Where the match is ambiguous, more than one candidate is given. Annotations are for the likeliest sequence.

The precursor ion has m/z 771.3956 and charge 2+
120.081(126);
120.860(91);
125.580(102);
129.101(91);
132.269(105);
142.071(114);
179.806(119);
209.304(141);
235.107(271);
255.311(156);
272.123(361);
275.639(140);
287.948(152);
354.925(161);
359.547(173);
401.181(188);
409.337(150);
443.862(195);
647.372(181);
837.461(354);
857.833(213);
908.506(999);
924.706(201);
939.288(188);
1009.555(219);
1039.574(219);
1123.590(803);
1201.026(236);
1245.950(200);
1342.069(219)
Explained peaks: [(837.461, "y7"), (908.506, "y8 +A"), (1009.555, "y9 +T"), (1123.590, "y10 +N"), (272.123, "b3 +GVD"), (401.181, "b4-H2O"), (129.101, "a2"), (120.081, "imm. F")]
Top candidate: GVDFNTATFTDILK
ID confidence: 0.90
Calculated monoisotopic mass: 1540.7773 Da
Intensity explained: 46%
Backbone bonds with an ion: 5 of 13
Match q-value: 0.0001
Precursor neutral mass: 1540.777 Da

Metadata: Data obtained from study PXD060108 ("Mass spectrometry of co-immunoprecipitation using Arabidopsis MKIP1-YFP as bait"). Species: Arabidopsis thaliana. Recorded for this sample: strain: Col-0; extract: anti-YFP co-immunoprecipitate. The proteins had been digested by trypsin. Data acquired on Q Exactive. The peak lists were processed by MaxQuant, which moves fragments of known charge to their 1+ m/z.